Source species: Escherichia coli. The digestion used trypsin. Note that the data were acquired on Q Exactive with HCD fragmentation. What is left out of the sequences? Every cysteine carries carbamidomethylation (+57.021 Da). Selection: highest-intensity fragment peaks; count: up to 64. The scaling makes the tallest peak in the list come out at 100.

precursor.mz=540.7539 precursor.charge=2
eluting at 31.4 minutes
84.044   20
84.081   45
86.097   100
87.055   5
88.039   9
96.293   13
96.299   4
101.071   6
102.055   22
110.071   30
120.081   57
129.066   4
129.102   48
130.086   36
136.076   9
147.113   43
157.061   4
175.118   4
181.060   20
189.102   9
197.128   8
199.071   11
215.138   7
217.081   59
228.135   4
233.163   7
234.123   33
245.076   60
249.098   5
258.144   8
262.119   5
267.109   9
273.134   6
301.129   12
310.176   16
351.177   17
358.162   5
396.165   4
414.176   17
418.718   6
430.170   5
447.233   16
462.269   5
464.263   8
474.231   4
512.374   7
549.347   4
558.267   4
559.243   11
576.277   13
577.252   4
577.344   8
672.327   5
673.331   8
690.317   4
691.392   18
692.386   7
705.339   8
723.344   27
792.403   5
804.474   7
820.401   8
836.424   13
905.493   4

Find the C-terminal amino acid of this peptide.
K (lysine).

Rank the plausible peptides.
DELFEHYK
Confidence: very strong
Other contenders: none close

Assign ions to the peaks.
y_1 at 147.11; y_2 at 310.18; y_3 at 447.23; y_4 at 576.28; y_5 at 723.34; y_6 at 836.42; y_6^2 at 418.72; b_2 at 245.08; b_3 at 358.16; y_1-H2O at 129.10; y_1-NH3 at 130.09; y_4-H2O at 558.27; y_5-H2O at 705.34; y_7-H2O^2 at 474.23; a_1 at 88.04; a_2 at 217.08; int. EH-H2O at 249.10; int. EH at 267.11; int. HY-CO at 273.13; int. HY at 301.13; int. FEH-H2O at 396.17; int. FEH at 414.18; int. EHY at 430.17; Imm-E-H2O at 84.04; Imm-K-NH3 at 84.08; Imm-L/I at 86.10; Imm-E at 102.06; Imm-H at 110.07; Imm-F at 120.08; Imm-Y at 136.08

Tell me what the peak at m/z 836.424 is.
The annotation at m/z 836.424 is y_6, which stands for the last 6 residues (LFEHYK), charge 1+.

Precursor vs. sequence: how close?
The deviation from the calculated m/z of 540.7535 is +0.8 ppm.

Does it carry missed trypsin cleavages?
No.

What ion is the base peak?
m/z 86.097 corresponds to Imm-L/I, i.e. the immonium ion of leucine or isoleucine.